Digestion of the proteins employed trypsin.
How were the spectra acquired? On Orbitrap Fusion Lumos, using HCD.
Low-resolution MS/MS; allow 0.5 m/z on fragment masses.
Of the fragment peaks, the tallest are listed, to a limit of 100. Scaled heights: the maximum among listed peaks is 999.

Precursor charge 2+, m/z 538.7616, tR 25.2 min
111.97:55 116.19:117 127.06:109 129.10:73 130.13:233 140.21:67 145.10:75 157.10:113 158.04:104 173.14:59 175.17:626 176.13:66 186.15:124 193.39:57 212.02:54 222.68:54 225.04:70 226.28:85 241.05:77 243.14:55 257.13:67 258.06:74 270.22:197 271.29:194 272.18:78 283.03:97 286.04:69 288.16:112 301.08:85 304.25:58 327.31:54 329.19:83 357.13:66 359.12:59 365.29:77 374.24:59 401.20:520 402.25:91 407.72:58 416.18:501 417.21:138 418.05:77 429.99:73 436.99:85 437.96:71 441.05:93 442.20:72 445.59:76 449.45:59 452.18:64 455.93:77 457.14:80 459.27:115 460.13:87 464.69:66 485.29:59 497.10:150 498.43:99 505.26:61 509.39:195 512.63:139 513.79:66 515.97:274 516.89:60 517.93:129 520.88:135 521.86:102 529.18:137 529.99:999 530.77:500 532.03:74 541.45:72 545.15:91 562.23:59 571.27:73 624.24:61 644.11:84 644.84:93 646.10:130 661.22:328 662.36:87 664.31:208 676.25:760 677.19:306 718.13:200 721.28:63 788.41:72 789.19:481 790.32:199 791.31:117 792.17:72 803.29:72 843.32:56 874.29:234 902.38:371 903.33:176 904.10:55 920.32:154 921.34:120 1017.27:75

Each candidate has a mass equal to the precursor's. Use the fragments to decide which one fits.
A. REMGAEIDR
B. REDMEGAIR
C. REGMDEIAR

Option B: REDMEGAIR. Totals of matched b and y ions: 9 for A, 16 for B and 9 for C.

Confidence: 99%
Fragment ions: 175.17 y1 | 288.16 y2 | 359.12 y3 | 416.18 y4 | 545.15 y5 | 676.25 y6 | 791.31 y7 | 920.32 y8 | 286.04 b2 | 401.20 b3 | 661.22 b5 | 718.13 b6 | 789.19 b7 | 902.38 b8 | 157.10 y1-H2O | 644.11 b5-NH3 | 129.10 a1 | 258.06 a2 | 874.29 a8 | 529.99 p-H2O^2+ | 402.25 b3 isotope | 417.21 y4 isotope | 662.36 b5 isotope | 677.19 y6 isotope | 790.32 b7 isotope | 792.17 y7 isotope